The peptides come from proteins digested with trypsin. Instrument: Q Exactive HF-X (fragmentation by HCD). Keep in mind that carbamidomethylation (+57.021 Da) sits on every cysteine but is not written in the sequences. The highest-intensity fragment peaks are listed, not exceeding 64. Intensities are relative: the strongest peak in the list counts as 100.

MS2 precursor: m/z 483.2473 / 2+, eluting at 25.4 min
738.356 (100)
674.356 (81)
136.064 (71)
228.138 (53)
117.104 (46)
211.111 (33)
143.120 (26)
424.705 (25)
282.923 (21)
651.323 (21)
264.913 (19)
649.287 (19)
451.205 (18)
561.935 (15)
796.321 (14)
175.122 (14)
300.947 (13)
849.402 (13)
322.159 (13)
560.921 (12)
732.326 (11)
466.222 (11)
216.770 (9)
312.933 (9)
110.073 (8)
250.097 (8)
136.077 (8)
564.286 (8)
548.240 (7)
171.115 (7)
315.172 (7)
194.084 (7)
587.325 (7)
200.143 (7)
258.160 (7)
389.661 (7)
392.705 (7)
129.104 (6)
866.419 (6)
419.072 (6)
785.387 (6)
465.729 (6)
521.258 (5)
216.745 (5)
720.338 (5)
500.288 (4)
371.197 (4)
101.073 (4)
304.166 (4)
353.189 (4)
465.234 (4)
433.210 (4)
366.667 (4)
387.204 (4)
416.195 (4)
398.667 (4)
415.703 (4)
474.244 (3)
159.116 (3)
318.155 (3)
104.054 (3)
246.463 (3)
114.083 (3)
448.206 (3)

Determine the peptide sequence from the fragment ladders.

The 2+ precursor ion, m/z 483.2473, has neutral mass 964.480 Da.

We read the y series from the C-terminus, starting from water plus a proton (19.018):
y1 175.122: +156.104 = R
y2 322.159: +147.037 = M(+15.99)
y3 451.205: +129.046 = E
y4 564.286: +113.081 = L/I
y5 651.323: +87.037 = S
y6 738.356: +87.033 = S
y7 866.419: +128.063 = Q
MH+ exceeds the last y ion by 99.07, corresponding to V

b series | from N-terminus | start H+ (1.007):
b2 228.138: +227.131 = perhaps A + R, or L/I + N, or Q + V (order unknown)
b3 315.172: +87.034 = S

The match is VQSSIEM[+15.9949]R (calculated mass 964.465 Da). The masses do not tell L from I, so that choice is not read from the ladders.

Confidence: 99%
Marked peaks: 101.073 is Q immonium, 104.054 is M immonium, 175.122 is y1, 200.143 is a2, 211.111 is b2-NH3, 228.138 is b2, 258.160 is y2-CH4SO, 315.172 is b3, 322.159 is y2, 387.204 is y3-CH4SO, 424.705 is y7-H2O^2, 451.205 is y3, 474.244 is prec-H2O^2, 500.288 is y4-CH4SO, 564.286 is y4, 587.325 is y5-CH4SO, 651.323 is y5, 674.356 is y6-CH4SO, 720.338 is y6-H2O, 738.356 is y6, 866.419 is y7
Looks chimeric with: GLM[+15.9949]TDEER/2 at m/z 483.72, with 171.115 is b2, 304.166 is y2, 318.155 is b3, 433.210 is y3, 548.240 is y4, 649.287 is y5, 796.321 is y6